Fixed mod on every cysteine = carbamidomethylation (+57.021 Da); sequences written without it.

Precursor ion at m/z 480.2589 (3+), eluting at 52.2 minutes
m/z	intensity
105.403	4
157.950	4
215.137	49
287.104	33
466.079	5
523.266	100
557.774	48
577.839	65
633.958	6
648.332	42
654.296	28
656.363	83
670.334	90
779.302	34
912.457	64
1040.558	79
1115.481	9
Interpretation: ADVLKEIFNSFR 90%
Modified residues: none
Calculated monoisotopic mass: 1437.7616 Da
Intensity explained: 56%
Backbone bonds with an ion: 5 of 11
Protein match: alpha-L-fucosidase (Fjoh_2040, A5FIA5)
Position in protein: 157-168
Organism: Flavobacterium johnsoniae
Neutral mass: 1437.755 Da
Order not fixed by the main ion series: A1-L4, N9-R12
Peak assignments: y4 523.266, y5 670.334, b6 656.363, y8 1040.558, y7 912.457

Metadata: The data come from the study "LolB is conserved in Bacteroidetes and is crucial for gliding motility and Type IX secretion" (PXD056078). Sample organism: Flavobacterium johnsoniae. The sample was digested using trypsin. Instrument for these spectra: timsTOF Pro.